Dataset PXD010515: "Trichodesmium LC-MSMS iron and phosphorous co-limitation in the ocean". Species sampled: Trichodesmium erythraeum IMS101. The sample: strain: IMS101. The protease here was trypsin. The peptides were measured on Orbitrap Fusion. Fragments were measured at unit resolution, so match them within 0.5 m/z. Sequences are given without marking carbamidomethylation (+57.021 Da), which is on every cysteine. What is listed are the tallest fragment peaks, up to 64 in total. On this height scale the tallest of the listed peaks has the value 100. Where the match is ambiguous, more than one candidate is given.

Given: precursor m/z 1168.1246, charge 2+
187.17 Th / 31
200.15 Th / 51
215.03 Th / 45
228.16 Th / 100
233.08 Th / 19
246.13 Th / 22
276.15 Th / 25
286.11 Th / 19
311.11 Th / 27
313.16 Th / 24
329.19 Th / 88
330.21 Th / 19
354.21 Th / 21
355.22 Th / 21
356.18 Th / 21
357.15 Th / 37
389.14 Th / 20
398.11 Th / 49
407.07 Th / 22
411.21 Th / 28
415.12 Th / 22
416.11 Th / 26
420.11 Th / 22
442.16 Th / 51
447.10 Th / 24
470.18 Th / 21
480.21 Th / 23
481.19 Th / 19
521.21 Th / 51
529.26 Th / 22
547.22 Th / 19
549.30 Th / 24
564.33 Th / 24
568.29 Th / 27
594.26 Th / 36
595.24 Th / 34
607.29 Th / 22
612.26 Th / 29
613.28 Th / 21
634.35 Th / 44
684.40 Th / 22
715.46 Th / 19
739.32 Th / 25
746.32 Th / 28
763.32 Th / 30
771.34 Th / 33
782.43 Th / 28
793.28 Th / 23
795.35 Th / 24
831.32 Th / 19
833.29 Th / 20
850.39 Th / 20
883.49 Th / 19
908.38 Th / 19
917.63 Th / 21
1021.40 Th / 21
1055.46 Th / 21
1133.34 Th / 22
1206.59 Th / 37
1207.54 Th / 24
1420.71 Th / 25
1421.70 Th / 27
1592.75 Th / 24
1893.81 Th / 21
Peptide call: TINISTLGDTLSENLELFQVK
Chance of being right: 0.99
Modifications: none
Molecular formula: C103H171N25O36
Precursor mass error: +1.2 ppm
Share of listed intensity explained: 44%
Cleavages seen: 11 of 20
Protein match: Na-Ca exchanger/integrin-beta4 (Tery_4498, Q10W90)
Protein positions: 955-975
Organism: Trichodesmium erythraeum
Precursor neutral mass: 2334.235 Da
Order not shown by the fragments: T1-I2, T6-L7, G8-D9, T10-L11, S12-L15, F18-Q19, V20-K21
Fragment annotation: 228.16: y2-H2O, 329.19: b3, 442.16: b4, 521.21: y4, 215.03: b2, 634.35: y5, 357.15: y3-NH3, 1206.59: y10, 187.17: a2, 763.32: y6, 612.26: b6-H2O, 782.43: b8-H2O, 746.32: y6-NH3, 311.11: b3-H2O, 1421.70: y12 13C, 1420.71: y12, 1207.54: y10 13C, 1592.75: y14, 246.13: y2, 529.26: b5, 356.18: y3-H2O, 1893.81: y17